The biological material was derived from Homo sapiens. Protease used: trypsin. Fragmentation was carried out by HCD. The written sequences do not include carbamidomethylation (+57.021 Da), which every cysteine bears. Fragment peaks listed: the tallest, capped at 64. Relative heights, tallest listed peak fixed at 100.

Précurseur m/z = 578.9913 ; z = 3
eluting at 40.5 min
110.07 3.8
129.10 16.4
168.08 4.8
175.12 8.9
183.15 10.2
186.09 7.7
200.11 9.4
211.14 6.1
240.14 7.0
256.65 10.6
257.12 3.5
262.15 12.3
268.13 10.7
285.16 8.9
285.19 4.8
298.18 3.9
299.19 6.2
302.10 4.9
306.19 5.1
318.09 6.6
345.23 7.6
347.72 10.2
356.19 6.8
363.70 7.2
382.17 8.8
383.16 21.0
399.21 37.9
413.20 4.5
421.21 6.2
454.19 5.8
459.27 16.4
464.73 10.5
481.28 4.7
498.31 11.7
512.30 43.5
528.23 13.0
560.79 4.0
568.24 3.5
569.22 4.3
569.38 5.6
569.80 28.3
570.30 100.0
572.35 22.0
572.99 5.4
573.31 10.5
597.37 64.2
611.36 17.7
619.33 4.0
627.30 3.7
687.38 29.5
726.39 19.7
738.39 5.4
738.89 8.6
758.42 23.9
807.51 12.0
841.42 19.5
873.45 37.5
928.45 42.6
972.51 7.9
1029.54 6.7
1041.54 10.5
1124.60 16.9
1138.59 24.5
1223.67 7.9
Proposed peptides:
- KLQQVPLSDDVIHSR (confidence 0.99)
Mods: none
Elemental formula: C75H127N23O24
Cleavages seen: 11 of 14
Protein's organism: Homo sapiens
Precursor neutral mass: 1733.952 Da
Stretches of unproven order: K1-Q4
Identified fragments:
110.07 3.8 immonium H
129.10 16.4 ?
168.08 4.8 ?
175.12 8.9 y1
183.15 10.2 internal PL-CO
186.09 7.7 ?
200.11 9.4 y3++
211.14 6.1 internal PL
240.14 7.0 ?
256.65 10.6 y4++
257.12 3.5 internal QQ
262.15 12.3 y2
268.13 10.7 ?
285.16 8.9 ?
285.19 4.8 ?
298.18 3.9 internal PLS
299.19 6.2 b5++
302.10 4.9 ?
306.19 5.1 y5++
318.09 6.6 internal SDD
345.23 7.6 ?
347.72 10.2 b6++
356.19 6.8 internal QQV
363.70 7.2 y6++
382.17 8.8 ?
383.16 21.0 ?
399.21 37.9 y3
413.20 4.5 internal PLSD
421.21 6.2 y7++
454.19 5.8 ?
459.27 16.4 ?
464.73 10.5 y8++
481.28 4.7 b4-NH3
498.31 11.7 b4
512.30 43.5 y4
528.23 13.0 internal PLSDD
560.79 4.0 y10-H2O++
568.24 3.5 ?
569.22 4.3 ?
569.38 5.6 a5
569.80 28.3 y10++
570.30 100.0 ?
572.35 22.0 ?
572.99 5.4 parent-H2O+++
573.31 10.5 parent-NH3+++
597.37 64.2 b5
611.36 17.7 y5
619.33 4.0 y11++
627.30 3.7 internal PLSDDV
687.38 29.5 ?
726.39 19.7 y6
738.39 5.4 y13-H2O++
738.89 8.6 y13-H2O++ isotope
758.42 23.9 ?
807.51 12.0 b7
841.42 19.5 y7
873.45 37.5 ?
928.45 42.6 y8
972.51 7.9 ?
1029.54 6.7 ?
1041.54 10.5 y9
1124.60 16.9 b10
1138.59 24.5 y10
1223.67 7.9 b11